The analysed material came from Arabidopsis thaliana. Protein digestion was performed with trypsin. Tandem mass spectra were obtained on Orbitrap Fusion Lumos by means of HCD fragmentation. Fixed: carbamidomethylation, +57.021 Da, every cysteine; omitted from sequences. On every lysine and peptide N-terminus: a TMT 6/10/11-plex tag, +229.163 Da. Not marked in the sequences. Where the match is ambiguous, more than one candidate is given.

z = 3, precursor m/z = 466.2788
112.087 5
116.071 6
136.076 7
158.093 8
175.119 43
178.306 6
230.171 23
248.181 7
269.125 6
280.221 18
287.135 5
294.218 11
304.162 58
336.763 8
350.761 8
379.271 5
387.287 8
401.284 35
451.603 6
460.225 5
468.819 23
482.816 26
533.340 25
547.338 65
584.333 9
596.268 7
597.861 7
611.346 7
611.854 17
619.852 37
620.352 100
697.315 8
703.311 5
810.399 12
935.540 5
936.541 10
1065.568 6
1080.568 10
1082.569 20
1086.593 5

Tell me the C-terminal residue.
Arginine (R)

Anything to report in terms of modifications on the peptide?
No, there is none to report.

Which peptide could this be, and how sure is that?
KLTYEER 99%

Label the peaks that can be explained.
m/z 175.119: y1
m/z 304.162: y2
m/z 596.268: y4
m/z 697.315: y5
m/z 810.399: y6
m/z 294.218: b1(2+)
m/z 350.761: b2(2+)
m/z 401.284: b3(2+)
m/z 482.816: b4(2+)
m/z 547.338: b5(2+)
m/z 611.854: b6(2+)
m/z 158.093: y1-17
m/z 287.135: y2-17
m/z 112.087: immonium R-17
m/z 136.076: immonium Y
m/z 230.171: intact tag